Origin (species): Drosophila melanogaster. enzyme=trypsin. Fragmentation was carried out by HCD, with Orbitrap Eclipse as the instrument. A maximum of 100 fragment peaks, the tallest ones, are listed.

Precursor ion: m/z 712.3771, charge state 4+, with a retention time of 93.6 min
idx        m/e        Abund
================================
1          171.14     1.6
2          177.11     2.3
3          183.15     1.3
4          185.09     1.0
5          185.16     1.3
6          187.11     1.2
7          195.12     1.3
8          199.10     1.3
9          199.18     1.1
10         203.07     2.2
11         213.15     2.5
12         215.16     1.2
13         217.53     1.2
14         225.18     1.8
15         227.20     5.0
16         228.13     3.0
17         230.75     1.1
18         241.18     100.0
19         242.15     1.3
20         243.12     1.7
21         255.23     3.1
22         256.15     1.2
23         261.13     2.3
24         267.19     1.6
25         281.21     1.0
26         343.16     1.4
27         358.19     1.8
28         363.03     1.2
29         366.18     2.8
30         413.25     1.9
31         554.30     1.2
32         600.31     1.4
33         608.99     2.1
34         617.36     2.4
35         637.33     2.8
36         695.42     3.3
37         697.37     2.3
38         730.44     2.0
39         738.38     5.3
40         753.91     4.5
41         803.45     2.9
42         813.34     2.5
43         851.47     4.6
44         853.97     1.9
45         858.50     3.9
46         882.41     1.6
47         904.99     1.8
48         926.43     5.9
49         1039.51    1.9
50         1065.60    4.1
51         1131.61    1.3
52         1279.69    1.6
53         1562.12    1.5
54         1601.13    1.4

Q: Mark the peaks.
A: y6 (637.33), y7 +T (738.38), y8 +L (851.47), y10 +TL (1065.60), y12 +DV (1279.69), y13++ +N (697.37), y14++ +I (753.91), y15++ +V (803.45), y16++ +T (853.97), b2 +DS (203.07), b7 (813.34), b8 +L (926.43), b9 +L (1039.51)

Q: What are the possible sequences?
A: DSMTSKYLLTTVINDVTLLTGKMSSK
Match probability: 0.99
Other possibilities: -

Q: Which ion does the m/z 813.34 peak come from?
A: m/z 813.34 = b7; the first 7 residues (DSMTSKY), charge 1+.

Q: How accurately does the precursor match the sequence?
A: By calculation the m/z is 712.3777, which means an error of -0.8 ppm.

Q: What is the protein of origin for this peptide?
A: Nuclear pore complex protein Nup205 (Nup205, Q8IQV9), residues 1883 to 1908.